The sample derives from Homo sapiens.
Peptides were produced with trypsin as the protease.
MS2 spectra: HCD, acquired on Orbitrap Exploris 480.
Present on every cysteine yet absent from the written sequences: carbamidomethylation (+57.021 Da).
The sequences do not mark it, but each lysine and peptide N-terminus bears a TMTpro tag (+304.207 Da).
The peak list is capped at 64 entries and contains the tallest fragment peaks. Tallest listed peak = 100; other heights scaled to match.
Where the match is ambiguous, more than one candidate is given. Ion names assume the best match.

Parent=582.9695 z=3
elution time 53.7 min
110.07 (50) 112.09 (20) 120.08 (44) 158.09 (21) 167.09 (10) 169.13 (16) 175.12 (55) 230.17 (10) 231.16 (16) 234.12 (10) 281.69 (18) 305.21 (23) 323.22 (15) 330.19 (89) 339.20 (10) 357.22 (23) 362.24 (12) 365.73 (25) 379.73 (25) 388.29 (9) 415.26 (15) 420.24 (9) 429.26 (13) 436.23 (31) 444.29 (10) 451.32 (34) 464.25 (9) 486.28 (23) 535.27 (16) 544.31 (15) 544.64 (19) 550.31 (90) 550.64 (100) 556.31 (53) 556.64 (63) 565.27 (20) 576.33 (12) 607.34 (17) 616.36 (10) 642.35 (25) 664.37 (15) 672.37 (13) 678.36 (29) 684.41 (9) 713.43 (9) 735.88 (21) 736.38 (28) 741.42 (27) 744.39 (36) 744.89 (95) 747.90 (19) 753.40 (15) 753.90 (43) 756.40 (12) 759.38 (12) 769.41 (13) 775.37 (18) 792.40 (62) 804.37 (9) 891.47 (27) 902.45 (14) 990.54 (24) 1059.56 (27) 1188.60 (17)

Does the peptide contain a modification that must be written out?
Yes, namely phosphorylation on S3.

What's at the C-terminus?
Residue: arginine (R).

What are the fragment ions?
p-H3PO4(3+) M+1 550.64 | p-H3PO4(3+) 550.31 | b(3)-H3PO4(2+) 330.19 | y(6) 792.40 | y(1) 175.12 | immonium F 120.08 | y(3) 436.23 | y(5) 678.36 | y(9)-H3PO4 1059.56 | y(7) 891.47 | b(4)-H3PO4(2+) 379.73 | y(8) 990.54 | tag ion 305.21 | b(6)-H3PO4(2+) 486.28 | y(1)-NH3 158.09 | y(4) 565.27 | immonium R-NH3 112.09 | y(6)-NH3 775.37 | b(8)-H3PO4(2+) 607.34 | y(10)-H3PO4 1188.60 | b(1)(2+) 231.16 | b(6)(2+) 535.27 | b(9)-H3PO4(2+) 664.37 | b(5)-H3PO4(2+) 429.26

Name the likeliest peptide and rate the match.
RES[+79.9663]VVNLENFR
Conf.: 99%

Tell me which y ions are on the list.
y1, y3, y4, y5, y6, y7 and y8.

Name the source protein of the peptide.
Death-associated protein kinase 2 (DAPK2, Q9UIK4), residues 297 to 307.